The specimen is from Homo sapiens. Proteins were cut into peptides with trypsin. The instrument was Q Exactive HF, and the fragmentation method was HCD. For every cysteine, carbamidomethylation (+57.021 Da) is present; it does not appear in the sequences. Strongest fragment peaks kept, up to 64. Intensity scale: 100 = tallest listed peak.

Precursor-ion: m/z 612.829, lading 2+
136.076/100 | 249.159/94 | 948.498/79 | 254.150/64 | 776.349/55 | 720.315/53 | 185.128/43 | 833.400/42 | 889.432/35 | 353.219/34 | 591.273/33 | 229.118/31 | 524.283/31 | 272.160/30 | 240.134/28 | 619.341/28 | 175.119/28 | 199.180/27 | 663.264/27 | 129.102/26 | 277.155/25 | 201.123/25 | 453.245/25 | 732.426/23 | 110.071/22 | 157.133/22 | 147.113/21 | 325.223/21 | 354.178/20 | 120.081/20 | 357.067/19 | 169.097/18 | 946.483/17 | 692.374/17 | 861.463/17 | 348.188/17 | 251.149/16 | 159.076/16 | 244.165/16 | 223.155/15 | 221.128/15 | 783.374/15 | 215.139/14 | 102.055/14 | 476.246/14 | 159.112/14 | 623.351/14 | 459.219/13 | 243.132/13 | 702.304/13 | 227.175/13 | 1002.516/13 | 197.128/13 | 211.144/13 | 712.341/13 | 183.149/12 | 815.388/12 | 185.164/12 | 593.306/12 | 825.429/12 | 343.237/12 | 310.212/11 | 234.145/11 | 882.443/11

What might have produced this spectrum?
LYSELTETLR
Certainty: 0.99

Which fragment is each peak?
ion	m/z
imm(E)	102.055
imm(Y)	136.076
y1	175.119
a2	249.159
b2	277.155
y5	619.341
y6	732.426
y7	861.463
y8	948.498

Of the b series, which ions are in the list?
b2.

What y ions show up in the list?
y1, y5, y6, y7 and y8.

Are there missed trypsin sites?
There are none.

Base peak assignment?
m/z 136.076 is identified as imm(Y), representing the immonium ion of tyrosine.